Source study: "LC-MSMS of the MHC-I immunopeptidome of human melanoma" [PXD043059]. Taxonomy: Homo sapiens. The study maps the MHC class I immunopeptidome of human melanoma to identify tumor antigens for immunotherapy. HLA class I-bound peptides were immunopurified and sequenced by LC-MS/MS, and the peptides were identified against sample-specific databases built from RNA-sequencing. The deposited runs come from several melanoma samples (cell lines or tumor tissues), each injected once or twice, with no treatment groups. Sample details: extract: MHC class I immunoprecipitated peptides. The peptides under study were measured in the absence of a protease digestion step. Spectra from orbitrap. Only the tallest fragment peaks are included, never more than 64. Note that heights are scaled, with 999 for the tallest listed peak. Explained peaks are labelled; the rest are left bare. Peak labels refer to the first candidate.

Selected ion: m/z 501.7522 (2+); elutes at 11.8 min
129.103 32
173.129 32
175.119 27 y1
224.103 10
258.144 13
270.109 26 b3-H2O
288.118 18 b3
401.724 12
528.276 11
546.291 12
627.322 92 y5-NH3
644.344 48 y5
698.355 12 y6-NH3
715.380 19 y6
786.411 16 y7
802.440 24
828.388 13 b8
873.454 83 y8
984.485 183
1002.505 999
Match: ESAAPSRER
P(correct): 99%
Also possible: none close
Calculated monoisotopic mass: 1001.4890 Da
Bond coverage: 5 of 8
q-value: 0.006
From protein: Tyrosine-protein kinase ABL2 (ABL2, P42684)
Protein positions: 839-847
Taxon: Homo sapiens
Residues whose order the peaks leave open: P5-E8